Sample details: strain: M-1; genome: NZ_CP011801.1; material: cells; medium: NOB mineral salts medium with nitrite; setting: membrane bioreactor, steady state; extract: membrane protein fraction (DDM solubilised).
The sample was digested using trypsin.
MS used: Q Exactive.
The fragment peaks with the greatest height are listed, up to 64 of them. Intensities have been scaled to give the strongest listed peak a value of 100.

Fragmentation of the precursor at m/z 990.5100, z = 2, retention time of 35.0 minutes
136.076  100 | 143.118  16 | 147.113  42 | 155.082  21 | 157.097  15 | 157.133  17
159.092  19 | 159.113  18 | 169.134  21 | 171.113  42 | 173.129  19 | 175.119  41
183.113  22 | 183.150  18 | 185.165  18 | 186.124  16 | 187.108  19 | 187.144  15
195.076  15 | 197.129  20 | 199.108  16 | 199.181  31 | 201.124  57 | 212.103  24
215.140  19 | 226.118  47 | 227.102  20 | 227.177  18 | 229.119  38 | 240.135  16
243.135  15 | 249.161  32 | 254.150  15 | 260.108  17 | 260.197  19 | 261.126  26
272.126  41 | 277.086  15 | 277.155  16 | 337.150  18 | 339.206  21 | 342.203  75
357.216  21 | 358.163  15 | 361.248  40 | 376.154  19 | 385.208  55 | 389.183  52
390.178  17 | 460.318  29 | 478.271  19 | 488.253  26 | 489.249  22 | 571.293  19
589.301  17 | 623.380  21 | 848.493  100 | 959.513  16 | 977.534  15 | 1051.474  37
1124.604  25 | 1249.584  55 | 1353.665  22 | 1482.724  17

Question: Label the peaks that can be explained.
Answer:
ion	m/z
y1	147.11
y2	260.20
y3	361.25
y4	460.32
y5	623.38
y7	848.49
y8	977.53
y9	1124.60
y11	1353.67
y12	1482.72
b2	171.11
b4	385.21
y8-H2O	959.51
a2	143.12
a4	357.22
GVD internal	272.13
DLE internal	358.16
PQY internal	389.18
PQYV internal	488.25
PQYVT internal	589.30
imm(Y)	136.08

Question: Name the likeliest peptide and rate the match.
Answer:
1) LGVDLENDFEPQYVTIK, very likely